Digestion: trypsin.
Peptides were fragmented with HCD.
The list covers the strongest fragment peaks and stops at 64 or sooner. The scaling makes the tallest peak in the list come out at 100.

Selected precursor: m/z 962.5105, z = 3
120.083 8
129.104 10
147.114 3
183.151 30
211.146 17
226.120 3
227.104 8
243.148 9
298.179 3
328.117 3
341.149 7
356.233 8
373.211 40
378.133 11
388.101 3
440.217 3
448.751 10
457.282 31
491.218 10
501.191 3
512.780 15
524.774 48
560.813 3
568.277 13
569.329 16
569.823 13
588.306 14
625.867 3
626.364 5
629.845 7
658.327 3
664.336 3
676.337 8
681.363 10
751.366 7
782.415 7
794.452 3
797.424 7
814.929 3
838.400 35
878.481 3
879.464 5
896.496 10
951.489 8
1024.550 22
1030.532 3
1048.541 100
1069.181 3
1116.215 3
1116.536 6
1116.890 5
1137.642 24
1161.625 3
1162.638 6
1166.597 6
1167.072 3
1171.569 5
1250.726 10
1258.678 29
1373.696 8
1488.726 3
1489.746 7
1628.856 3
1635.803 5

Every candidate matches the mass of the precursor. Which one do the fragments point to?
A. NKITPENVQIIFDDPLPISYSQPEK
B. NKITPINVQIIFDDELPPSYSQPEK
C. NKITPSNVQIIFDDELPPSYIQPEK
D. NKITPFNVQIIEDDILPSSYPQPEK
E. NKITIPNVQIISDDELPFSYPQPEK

Option: A; peptide: NKITPENVQIIFDDPLPISYSQPEK.

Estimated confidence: secure, 99%
Fragment ions:
- 147.114: y1+
- 373.211: y3+
- 588.306: y5+
- 751.366: y6+
- 838.400: y7+
- 951.489: y8+
- 1048.541: y9+
- 524.774: y9++
- 1161.625: y10+
- 1258.678: y11+
- 629.845: y11++
- 1373.696: y12+
- 1488.726: y13+
- 1635.803: y14+
- 1166.597: y20++
- 243.148: b2+
- 356.233: b3+
- 457.282: b4+
- 797.424: b7+
- 896.496: b8+
- 448.751: b8++
- 1024.550: b9+
- 512.780: b9++
- 1137.642: b10+
- 569.329: b10++
- 1250.726: b11+
- 625.867: b11++
- 129.104: y1-H2O+
- 1030.532: y9-H2O+
- 226.120: b2-NH3+
- 878.481: b8-H2O+
- 879.464: b8-NH3+
- 560.813: b10-NH3++
- 183.151: internal-PL-CO
- 211.146: internal-PL
- 227.104: internal-PE
- 298.179: internal-PIS
- 328.117: internal-DDP
- 341.149: internal-PEN
- 378.133: internal-FDD
- 440.217: internal-PENV
- 491.218: internal-IFDD
- 568.277: internal-PENVQ
- 676.337: internal-PISYSQ
- 681.363: internal-PENVQI
- 120.083: imm. F